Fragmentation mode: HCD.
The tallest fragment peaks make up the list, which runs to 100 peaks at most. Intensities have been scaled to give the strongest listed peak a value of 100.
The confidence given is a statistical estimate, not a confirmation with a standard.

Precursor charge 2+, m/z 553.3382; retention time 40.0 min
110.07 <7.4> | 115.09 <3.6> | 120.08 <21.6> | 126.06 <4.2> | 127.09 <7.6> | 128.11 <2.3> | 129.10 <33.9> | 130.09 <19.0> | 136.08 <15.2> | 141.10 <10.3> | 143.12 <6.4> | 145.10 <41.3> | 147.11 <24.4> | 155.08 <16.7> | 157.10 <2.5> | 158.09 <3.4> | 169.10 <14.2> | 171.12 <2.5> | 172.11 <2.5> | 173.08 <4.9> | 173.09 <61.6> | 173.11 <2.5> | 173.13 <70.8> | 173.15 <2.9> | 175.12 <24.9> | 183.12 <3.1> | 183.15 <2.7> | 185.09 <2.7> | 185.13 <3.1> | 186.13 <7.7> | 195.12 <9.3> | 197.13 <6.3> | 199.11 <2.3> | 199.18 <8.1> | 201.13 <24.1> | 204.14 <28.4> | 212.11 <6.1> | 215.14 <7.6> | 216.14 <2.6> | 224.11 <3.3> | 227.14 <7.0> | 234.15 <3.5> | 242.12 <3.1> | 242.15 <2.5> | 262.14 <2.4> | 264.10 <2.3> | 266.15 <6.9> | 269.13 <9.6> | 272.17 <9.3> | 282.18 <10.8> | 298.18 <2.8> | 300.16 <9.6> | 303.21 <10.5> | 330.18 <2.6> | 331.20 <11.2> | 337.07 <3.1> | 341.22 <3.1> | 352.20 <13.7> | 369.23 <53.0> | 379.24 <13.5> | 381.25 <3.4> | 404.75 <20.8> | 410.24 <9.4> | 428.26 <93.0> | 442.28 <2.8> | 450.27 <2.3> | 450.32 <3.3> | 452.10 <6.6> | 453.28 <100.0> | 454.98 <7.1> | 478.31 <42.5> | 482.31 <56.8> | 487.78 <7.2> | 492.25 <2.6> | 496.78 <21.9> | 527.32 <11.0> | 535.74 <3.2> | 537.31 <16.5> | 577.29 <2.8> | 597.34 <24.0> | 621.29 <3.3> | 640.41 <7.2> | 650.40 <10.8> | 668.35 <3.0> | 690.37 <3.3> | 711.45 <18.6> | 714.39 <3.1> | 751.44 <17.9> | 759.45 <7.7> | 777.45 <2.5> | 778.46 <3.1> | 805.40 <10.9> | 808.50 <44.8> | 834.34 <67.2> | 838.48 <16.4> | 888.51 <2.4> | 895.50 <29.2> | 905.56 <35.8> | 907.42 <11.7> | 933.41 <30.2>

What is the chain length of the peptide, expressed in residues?
It has 11 residues.

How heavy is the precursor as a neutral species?
That works out to 1104.662 Da: (m/z − 1.00728) × 2.

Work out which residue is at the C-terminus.
Lysine, symbol K.

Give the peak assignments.
ion	m/z
y1 +K	147.11
y2 +S	234.15
y3 +P	331.20
y4 +P	428.26
y5 +V	527.32
y6 +L	640.41
y7 +A	711.45
y8 +P	808.50
y8²⁺	404.75
y9 +P	905.56
y9²⁺	453.28
b2 +SL	201.13
b3 +P	298.18
y1-H2O	129.10
y1-NH3	130.09
y2-H2O	216.14
y4-H2O	410.24
b2-H2O	183.12
a2	173.13
internal PPA	266.15
internal PAL	282.18
internal LPPA	379.24
internal PALV	381.25
internal PPALV	478.31

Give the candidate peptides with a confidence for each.
SLPPALVPPSK (0.99)

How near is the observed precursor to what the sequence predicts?
Theory gives m/z 553.3344; the error is then +6.8 ppm.

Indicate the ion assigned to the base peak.
m/z 453.28 represents y9²⁺, namely the last 9 residues (PPALVPPSK), charge 2+.